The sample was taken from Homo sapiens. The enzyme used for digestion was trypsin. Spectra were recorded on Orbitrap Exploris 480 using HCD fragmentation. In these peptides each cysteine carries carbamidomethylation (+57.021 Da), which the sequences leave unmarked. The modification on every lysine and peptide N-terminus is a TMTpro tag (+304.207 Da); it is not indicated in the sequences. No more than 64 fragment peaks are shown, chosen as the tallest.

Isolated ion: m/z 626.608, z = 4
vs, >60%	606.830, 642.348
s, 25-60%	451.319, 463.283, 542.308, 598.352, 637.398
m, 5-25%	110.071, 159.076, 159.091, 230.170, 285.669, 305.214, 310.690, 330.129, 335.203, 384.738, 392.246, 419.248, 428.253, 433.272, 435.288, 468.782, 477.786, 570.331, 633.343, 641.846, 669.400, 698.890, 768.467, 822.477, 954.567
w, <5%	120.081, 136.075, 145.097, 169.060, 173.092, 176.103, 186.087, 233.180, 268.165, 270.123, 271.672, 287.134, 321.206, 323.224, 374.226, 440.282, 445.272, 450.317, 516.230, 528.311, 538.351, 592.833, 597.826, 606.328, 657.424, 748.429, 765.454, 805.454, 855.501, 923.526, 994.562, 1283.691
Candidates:
1. QHVVSVEEALLATGQWK, probability 99%
PTMs: only the fixed ones
Chemical formula: C101[13C]14H185N25[15N]4O32
Monoisotopic mass: 2502.4092 Da
Share of listed intensity explained: 76%
Backbone bonds with an ion: 16 of 16
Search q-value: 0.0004
Source protein: Thrombospondin-1 (THBS1, P07996)
Location: 138-154
Protein's organism: Homo sapiens
Neutral mass: 2502.403 Da
Order not shown by the fragments: none
Annotation: 642.35 -> b9++, 606.83 -> b8++, 451.32 -> y1, 637.40 -> y2, 542.31 -> b7++, 159.09 -> immonium W, 419.25 -> b5-H2O++, 468.78 -> b6-H2O++, 335.20 -> b3++, 285.67 -> b2++, 698.89 -> b10++, 384.74 -> b4++, 428.25 -> b5++, 570.33 -> b2, 310.69 -> y2-NH3++, 768.47 -> b4, 669.40 -> b3, 822.48 -> y4, 433.27 -> b1, 110.07 -> immonium H, 305.21 -> cleaved tag, 330.13 -> internal-EEA, 633.34 -> b9-H2O++, 159.08 -> internal-TG, 954.57 -> b6, 477.79 -> b6++, 923.53 -> y5, 748.43 -> y3-NH3, 765.45 -> y3, 173.09 -> internal-AT, 287.13 -> internal-TGQ, 805.45 -> y4-NH3, 855.50 -> b5, 186.09 -> internal-GQ, 994.56 -> y6, 1283.69 -> b9, 145.10 -> internal-AT-CO, 597.83 -> b8-H2O++